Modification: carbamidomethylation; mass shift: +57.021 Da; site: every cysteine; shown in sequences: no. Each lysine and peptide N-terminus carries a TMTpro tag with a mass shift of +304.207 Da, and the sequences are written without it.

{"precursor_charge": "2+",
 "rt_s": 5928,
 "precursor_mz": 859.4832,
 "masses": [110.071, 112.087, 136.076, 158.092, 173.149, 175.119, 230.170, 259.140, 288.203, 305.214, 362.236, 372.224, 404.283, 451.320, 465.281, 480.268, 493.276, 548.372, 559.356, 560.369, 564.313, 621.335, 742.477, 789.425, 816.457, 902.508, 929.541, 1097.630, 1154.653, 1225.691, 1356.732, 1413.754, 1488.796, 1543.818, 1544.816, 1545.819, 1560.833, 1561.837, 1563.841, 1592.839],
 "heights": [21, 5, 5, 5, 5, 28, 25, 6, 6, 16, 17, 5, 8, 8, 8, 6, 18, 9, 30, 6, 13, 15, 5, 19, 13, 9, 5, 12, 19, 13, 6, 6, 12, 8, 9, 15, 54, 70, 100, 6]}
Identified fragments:
mz,ion
175.12,y1
559.36,y5
816.46,y8
929.54,y9
1097.63,y11
1154.65,y12
1225.69,y13
1356.73,y14
362.24,b1
493.28,b2
564.31,b3
621.34,b4
789.43,b6
902.51,b7
158.09,y1-17
259.14,y2-17
372.22,y3-17
112.09,Imm-R-17
305.21,tag ion
Potential peptides:
1. GMAGPAIGAEGILTR (prob. 99%)
Calculated mass: 1716.9517 Da; Mass error: +0.1 ppm; Intensity explained: 39%; Bond coverage: 8 of 14; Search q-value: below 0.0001; Source protein: Nebulin-related-anchoring protein (NRAP, Q86VF7); Organism: Homo sapiens

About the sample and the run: Sampled organism(s): Homo sapiens. The protease here was trypsin. Acquisition: HCD on Orbitrap Exploris 480.